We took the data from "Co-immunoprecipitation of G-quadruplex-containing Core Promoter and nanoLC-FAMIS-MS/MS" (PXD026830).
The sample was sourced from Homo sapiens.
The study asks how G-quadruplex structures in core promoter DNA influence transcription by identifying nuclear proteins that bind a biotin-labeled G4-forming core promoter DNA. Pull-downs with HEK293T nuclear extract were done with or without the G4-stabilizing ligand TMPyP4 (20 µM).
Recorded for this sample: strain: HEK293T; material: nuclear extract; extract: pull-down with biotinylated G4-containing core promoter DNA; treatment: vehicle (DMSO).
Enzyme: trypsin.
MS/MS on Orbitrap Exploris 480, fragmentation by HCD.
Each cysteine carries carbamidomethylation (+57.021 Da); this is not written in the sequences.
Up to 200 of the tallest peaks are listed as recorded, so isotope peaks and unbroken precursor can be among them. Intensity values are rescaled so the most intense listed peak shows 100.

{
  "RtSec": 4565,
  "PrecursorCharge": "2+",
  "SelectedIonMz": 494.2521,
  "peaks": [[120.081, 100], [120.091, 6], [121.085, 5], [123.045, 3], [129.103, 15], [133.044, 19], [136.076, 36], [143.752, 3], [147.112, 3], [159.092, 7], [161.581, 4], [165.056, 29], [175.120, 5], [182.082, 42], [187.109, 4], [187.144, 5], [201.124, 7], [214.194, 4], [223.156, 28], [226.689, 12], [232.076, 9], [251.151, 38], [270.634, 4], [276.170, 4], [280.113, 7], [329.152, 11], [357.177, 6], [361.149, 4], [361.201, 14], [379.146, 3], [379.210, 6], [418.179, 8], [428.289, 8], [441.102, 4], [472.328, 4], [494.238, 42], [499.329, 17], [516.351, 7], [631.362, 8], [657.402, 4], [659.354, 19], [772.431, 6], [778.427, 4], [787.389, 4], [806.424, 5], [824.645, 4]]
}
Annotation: 182.082 y1 +Y; 329.152 y2 +F; 428.289 b4; 499.329 b5 +A; 659.354 b6 +C; 806.424 b7 +F; 214.194 a2; 631.362 a6; 187.109 int(SV); 201.124 int(LS); 232.076 int(AC); 379.146 int(ACF); 418.179 int(SVAC); 120.081 imm. F; 133.044 imm. C(cam); 136.076 imm. Y; 121.085 imm. F M+1
Peptide: KLSVACFY 95%
Formula: C46H70N10O12S | Mass error: +0.1 ppm | Intensity explained: 52% | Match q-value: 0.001 | Termini: one end was not made by the enzyme